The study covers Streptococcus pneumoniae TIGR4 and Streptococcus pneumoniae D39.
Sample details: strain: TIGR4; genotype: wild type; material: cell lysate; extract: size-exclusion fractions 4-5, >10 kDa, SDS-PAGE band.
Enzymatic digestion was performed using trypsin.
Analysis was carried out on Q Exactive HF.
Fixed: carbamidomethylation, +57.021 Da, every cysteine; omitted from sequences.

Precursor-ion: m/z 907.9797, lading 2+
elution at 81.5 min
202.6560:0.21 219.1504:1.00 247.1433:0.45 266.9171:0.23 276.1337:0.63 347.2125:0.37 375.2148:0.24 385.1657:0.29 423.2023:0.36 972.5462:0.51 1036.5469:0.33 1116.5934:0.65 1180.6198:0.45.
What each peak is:
| m/z | ion |
|---|---|
| 1036.5469 | y(9) |
| 1180.6198 | y(11) |
| 247.1433 | b(2) |
| 972.5462 | y(9)-CH4SO |
| 219.1504 | a(2) |
| 276.1337 | int(AGF) |
Possible sequences:
- FVAGFIGSPAM[Oxidation]NFITVK: 60%